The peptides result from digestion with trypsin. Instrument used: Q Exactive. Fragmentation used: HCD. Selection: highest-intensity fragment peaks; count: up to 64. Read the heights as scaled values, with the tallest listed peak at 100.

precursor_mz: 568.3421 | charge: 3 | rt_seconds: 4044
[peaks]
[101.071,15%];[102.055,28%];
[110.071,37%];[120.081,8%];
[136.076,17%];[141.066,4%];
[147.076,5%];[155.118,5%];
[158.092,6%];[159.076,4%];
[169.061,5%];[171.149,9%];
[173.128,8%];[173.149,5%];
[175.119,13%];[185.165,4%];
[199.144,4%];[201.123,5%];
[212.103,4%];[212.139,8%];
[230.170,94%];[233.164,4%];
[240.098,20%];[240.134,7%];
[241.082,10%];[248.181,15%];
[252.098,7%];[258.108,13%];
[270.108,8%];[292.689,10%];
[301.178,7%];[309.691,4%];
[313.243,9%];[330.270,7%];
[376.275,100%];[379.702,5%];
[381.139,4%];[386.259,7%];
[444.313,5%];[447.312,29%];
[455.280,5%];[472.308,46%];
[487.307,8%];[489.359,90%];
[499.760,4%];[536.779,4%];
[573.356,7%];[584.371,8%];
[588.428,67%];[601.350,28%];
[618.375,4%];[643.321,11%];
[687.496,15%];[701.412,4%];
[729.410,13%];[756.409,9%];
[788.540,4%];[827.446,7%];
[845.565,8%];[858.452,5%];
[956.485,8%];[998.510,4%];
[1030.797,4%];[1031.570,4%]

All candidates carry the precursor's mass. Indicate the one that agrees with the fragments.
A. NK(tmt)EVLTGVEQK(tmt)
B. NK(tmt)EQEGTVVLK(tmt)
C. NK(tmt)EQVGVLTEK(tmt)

Answer: B
Number of matched b and y ions: 4 for A, 11 for B and 5 for C.

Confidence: 99%
Identified fragments: y1 = 376.275, y2 = 489.359, y3 = 588.428, y4 = 687.496, y5 = 788.540, y6 = 845.565, b2 = 472.308, b3 = 601.350, b3^2+ = 301.178, b4 = 729.410, b5 = 858.452, y5-NH3^2+ = 386.259, b2-NH3 = 455.280, b7-H2O = 998.510, b7-H2O^2+ = 499.760, a2 = 444.313, a3 = 573.356, a4 = 701.412, int GT-H2O = 141.066, int GT = 159.076, int VV-CO = 171.149, int TV-CO = 173.128, int VV = 199.144, int TV = 201.123, int EQ-H2O = 240.098, int EQ = 258.108, int K(tmt)E = 487.307, imm(Q) = 101.071, imm(E) = 102.055, tag ion = 230.170